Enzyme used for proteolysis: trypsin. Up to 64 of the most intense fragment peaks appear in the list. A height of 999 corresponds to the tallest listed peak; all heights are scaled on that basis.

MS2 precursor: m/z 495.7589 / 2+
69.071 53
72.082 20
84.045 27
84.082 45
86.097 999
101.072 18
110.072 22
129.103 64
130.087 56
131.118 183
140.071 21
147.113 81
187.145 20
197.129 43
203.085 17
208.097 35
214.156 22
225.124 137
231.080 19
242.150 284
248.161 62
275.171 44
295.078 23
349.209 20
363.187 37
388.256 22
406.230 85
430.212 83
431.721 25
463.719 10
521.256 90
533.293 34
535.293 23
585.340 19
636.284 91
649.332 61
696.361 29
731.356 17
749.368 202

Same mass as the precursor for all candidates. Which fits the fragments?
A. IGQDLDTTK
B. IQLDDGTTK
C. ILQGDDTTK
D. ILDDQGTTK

Choice B (IQLDDGTTK).

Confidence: 0.99
What each peak is: 147.113 y1; 248.161 y2; 349.209 y3; 406.230 y4; 521.256 y5; 636.284 y6; 749.368 y7; 242.150 b2; 129.103 y1-18; 130.087 y1-17; 731.356 y7-18; 430.212 y8-18^2+; 225.124 b2-17; 214.156 a2; 84.045 immonium Q-17; 84.082 immonium K-17; 86.097 immonium L/I; 101.072 immonium Q